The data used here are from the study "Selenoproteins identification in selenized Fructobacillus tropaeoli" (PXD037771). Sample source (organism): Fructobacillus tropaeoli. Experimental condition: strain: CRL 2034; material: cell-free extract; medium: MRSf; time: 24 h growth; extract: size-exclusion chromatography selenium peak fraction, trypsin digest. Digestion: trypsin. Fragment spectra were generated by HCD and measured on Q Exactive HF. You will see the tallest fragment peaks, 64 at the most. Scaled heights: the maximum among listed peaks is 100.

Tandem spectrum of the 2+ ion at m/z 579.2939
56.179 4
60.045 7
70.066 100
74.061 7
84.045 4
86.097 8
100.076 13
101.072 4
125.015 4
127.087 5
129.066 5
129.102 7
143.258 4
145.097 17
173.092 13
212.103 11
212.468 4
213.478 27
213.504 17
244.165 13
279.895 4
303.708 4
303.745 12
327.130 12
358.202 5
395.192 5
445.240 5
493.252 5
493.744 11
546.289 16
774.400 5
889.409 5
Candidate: ATPNDITSNPK - 99%
PTMs: none; Elemental formula: C48H80N14O19; Theoretical neutral mass: 1156.5724 Da; Precursor mass error: +0.7 ppm; Explained intensity: 63%; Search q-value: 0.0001; Protein: Lipoprotein (FTRO_0060640, A0A3F3HAB5); Protein's organism: Fructobacillus tropaeoli; Measured neutral mass: 1156.573 Da
Fragment matches:
60.045 imm(S)
70.066 imm(P)
74.061 imm(T)
86.097 imm(L/I)
129.102 y1-H2O
145.097 a2
173.092 b2
212.103 internal-PN
244.165 y2
327.130 internal-PND
445.240 y4
493.252 y9++
546.289 y5
774.400 y7